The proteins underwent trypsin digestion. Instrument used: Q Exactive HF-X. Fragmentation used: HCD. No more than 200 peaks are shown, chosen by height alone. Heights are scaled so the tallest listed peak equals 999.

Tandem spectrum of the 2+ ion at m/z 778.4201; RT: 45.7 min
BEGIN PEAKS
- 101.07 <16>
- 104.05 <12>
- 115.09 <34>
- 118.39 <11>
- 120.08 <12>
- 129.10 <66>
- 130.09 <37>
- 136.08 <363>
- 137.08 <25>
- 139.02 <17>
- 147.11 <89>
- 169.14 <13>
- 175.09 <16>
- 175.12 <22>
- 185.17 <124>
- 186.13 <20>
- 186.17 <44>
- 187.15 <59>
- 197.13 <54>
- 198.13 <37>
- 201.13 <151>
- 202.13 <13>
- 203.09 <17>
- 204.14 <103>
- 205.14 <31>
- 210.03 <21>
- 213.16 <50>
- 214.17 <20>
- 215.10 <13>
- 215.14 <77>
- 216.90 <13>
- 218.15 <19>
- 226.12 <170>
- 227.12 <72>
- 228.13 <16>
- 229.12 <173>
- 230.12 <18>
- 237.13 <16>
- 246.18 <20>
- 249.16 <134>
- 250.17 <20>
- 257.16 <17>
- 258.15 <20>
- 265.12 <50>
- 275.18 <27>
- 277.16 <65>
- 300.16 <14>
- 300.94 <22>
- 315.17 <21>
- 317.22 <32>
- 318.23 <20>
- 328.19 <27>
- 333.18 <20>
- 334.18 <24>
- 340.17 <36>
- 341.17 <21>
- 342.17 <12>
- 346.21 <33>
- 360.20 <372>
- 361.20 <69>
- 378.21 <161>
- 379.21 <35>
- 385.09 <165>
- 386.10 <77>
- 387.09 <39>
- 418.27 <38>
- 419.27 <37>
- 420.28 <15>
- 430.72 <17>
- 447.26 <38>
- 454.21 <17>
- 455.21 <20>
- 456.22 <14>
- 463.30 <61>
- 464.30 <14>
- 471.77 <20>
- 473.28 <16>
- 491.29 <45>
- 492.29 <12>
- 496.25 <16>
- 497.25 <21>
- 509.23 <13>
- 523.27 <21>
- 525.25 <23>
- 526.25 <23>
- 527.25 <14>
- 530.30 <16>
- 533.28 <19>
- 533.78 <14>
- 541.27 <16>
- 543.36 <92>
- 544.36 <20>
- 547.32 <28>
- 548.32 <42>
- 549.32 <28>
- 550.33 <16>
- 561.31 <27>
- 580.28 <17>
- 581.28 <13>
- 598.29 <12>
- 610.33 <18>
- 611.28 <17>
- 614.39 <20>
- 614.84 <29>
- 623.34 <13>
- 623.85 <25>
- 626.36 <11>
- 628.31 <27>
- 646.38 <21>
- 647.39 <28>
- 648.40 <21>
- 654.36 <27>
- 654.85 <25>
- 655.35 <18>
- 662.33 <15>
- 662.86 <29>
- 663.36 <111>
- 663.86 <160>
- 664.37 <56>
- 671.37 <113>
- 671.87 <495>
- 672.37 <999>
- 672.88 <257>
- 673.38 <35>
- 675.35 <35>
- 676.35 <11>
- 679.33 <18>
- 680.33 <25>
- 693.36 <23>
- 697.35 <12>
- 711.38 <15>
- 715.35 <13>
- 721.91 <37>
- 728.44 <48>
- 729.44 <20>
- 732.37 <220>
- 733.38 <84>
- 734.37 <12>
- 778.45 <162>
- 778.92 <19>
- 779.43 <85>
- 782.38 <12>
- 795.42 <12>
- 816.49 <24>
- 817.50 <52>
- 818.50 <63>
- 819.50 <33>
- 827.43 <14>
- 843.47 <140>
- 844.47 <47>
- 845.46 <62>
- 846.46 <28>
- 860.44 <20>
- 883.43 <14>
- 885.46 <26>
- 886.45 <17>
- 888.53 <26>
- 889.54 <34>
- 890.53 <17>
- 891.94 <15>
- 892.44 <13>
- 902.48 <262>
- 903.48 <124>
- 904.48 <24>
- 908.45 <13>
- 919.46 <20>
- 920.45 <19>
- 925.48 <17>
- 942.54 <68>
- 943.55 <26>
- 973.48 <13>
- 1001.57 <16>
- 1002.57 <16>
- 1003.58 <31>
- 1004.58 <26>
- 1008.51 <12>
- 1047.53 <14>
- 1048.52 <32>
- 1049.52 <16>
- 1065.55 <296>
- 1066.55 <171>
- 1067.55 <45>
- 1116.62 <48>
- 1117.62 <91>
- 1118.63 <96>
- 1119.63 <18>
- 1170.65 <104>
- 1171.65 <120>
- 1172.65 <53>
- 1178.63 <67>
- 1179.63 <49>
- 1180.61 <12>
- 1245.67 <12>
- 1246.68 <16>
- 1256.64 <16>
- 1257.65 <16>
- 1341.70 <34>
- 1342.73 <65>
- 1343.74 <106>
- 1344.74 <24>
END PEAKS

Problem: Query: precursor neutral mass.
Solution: Applying (m/z − 1.00728) × 2 yields 1554.826 Da.

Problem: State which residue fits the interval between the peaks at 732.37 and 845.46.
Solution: Taking the difference yields 113.09, in agreement with leucine or isoleucine (L/I), residue mass 113.08.

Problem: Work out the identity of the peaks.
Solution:
b3-H2O: 360.20
imm. Y: 136.08
y10: 1065.55
y9: 902.48
y7: 732.37
y10 iso1: 1066.55
b3: 378.21
y9 iso1: 903.48
y1: 147.11
y7 iso1: 733.38
b2: 215.14
b3-H2O iso1: 361.20
y11: 1178.63
y1-H2O: 129.10
y8: 845.46
a4: 463.30
a2: 187.15
b2-H2O: 197.13
y11 iso1: 1179.63
b4: 491.29
y10 iso2: 1067.55
y4: 447.26
y1-NH3: 130.09
b3 iso1: 379.21
y6: 675.35
y12: 1341.70
y3: 346.21
y10-NH3: 1048.52
y5: 561.31
b5: 654.36
y2: 275.18
y9-NH3: 885.46
imm. Y iso1: 137.08
y9 iso2: 904.48
IYG internal: 334.18
b6-H2O: 693.36
YIYG internal: 497.25
y2-NH3: 258.15
y10++: 533.28
y2-H2O: 257.16
b4-H2O: 473.28
y10-NH3 iso1: 1049.52
imm. Q: 101.07
b6: 711.38
y10++ iso1: 533.78
a4 iso1: 464.30
y7-NH3: 715.35
b4 iso1: 492.29
y7 iso2: 734.37

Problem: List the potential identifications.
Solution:
1. LTYIYGIGNNTAQK (near certain, 99%)

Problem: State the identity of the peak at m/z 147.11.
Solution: The peak at m/z 147.11 belongs to y1, i.e. the last residue (K), charge 1+.